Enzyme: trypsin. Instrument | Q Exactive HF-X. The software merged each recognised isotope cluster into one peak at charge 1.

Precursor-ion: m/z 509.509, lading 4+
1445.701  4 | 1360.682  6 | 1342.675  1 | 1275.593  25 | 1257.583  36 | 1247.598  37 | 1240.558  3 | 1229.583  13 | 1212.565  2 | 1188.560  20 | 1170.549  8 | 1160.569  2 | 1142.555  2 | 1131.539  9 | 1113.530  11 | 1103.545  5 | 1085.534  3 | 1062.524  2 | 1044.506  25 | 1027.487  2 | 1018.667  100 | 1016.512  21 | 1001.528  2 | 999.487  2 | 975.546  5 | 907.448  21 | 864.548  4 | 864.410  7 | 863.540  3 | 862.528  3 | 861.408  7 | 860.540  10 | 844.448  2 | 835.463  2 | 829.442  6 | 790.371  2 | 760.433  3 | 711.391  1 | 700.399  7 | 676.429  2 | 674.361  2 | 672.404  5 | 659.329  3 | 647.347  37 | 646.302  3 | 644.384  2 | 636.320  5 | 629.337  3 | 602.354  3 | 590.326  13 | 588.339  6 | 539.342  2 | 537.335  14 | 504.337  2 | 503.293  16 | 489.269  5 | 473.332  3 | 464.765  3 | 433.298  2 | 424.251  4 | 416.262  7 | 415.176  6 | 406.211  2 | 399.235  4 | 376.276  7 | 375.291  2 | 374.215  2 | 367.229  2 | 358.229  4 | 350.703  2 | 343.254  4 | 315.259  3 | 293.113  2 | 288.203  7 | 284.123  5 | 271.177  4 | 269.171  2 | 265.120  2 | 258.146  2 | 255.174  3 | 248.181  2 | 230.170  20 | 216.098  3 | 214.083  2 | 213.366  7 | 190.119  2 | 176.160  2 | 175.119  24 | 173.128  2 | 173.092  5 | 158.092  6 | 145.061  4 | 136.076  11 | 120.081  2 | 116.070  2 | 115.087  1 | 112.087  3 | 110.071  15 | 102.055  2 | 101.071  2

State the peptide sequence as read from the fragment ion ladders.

Precursor at m/z 509.509 and 4+, hence neutral mass 2034.007 Da.

y ladder as read from the C-terminus, with water plus a proton (19.018) as the base:
y1 175.119: +156.101 = R
y2 288.203: +113.084 = L/I
y3 416.262: +128.059 = Q
y4 503.293: +87.031 = S
y5 590.326: +87.033 = S
y6 647.347: +57.021 = G
y7 760.433: +113.086 = L/I
Remaining mass between the last y ion and MH+: 1274.58 = a gap, not read here

Starting from a proton (1.007), the b series reads from the N-terminus:
b1 358.229: +357.222 = Q with the terminal +229.16
b3 636.320: +278.091 = a gap that could be D + Y, or F + M, or M + M(+15.99)
b5 907.448: +271.128 = a gap that could be D + R
b6 1044.506: +137.058 = H
b7 1131.539: +87.033 = S
b8 1188.560: +57.021 = G
b9 1275.593: +87.033 = S
b11 1445.701: +170.108 = a gap that could be A + V, or G + L/I

Partial sequence: [TMT6plex]-Q{278.091}{271.128}HSGSLGSSQLR. I and L are not distinguished.

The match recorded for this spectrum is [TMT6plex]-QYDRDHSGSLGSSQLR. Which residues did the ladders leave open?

- YD: calculated 278.090, observed 278.091
- RD: calculated 271.128, observed 271.128
The whole peptide comes to 2034.008 Da, against 2034.007 measured.

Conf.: 0.99
Assigned peaks: y6 647.347 | a9 1247.598 | b9-H2O 1257.583 | b6 1044.506 | b9 1275.593 | y1 175.119 | b5 907.448 | a6 1016.512 | intact tag 230.170 | b8 1188.560 | y4 503.293 | imm H 110.071 | y5 590.326 | imm Y 136.076 | b7-H2O 1113.530 | b7 1131.539 | b8-H2O 1170.549 | y3 416.262 | y2 288.203 | y1-NH3 158.092 | a7 1103.545 | b3 636.320 | y3-NH3 399.235 | b11 1445.701 | b1 358.229 | y2-NH3 271.177 | int(SG) 145.061 | y6-H2O 629.337 | int(SQ) 216.098 | imm R-NH3 112.087 | y7 760.433 | b6-NH3 1027.487 | imm Q 101.071 | a8 1160.569 | int(GSL) 258.146